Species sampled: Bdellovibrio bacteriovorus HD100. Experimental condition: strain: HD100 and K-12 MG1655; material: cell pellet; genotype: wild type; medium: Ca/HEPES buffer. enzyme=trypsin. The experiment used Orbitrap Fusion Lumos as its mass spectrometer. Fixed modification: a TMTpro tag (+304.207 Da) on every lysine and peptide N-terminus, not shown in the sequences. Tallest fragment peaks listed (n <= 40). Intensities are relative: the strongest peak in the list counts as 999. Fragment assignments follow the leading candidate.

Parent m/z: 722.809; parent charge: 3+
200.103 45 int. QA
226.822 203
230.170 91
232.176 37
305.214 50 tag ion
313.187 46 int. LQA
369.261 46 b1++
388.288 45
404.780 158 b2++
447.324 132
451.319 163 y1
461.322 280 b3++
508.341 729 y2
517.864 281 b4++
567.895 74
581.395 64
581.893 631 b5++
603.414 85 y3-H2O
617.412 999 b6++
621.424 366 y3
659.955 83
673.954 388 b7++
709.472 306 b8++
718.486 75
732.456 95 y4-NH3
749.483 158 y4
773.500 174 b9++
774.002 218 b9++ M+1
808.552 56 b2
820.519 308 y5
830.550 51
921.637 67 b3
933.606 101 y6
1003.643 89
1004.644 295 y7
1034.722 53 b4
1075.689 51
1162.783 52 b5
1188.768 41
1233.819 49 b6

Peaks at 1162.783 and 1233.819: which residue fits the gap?
Subtraction gives 71.036, which matches the residue mass of alanine (A) (71.037).

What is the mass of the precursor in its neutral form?
Neutral mass = 3 × (m/z − 1.00728) = 2165.405 Da.

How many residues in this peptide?
12 residues in total.

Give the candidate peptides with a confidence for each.
KAILQAIAQIGK
Estimated confidence: 0.99

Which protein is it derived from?
Poxvirus G6 (Bd3605, Q6MHE4), residues 420 to 431.

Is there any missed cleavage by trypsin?
Missed sites: 1, after K1.